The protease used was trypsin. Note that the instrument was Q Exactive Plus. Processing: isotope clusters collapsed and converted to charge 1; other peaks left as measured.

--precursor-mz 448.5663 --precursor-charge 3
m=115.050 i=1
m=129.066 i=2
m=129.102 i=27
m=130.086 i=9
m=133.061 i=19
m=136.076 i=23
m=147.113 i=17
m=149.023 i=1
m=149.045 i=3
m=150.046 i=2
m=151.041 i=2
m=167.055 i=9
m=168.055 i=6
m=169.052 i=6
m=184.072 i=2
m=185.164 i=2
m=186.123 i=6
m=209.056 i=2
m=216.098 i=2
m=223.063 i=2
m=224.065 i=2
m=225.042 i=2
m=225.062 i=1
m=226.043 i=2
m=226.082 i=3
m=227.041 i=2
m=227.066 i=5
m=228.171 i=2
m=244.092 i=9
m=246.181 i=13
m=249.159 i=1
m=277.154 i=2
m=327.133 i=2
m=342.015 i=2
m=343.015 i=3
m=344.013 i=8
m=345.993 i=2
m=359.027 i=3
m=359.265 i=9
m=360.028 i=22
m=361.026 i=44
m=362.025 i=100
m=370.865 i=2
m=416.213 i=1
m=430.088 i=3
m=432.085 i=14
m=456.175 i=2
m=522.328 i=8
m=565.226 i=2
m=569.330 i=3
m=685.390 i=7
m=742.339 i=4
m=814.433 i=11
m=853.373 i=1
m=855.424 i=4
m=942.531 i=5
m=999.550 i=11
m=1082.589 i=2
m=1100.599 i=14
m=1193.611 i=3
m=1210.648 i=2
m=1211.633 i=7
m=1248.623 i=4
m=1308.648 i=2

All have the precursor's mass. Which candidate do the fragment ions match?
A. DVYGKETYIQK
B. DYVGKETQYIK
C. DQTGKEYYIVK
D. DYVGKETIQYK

Pick C, DQTGKEYYIVK. Tally of matched b and y ions: 1 for A, 1 for B, 10 for C and 1 for D.

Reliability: very high, 99%
Assigned peaks: 129.102 y(1)-H2O, 130.086 y(1)-NH3, 136.076 Y immonium, 147.113 y(1), 216.098 a(2), 226.082 b(2)-H2O, 227.066 b(2)-NH3, 228.171 y(2)-H2O, 244.092 b(2), 246.181 y(2), 327.133 b(3)-H2O, 359.265 y(3), 416.213 internal-TGKE, 456.175 internal-EYY, 522.328 y(4), 685.390 y(5), 814.433 y(6), 942.531 y(7), 999.550 y(8), 1082.589 y(9)-H2O, 1100.599 y(9), 1210.648 y(10)-H2O, 1211.633 y(10)-NH3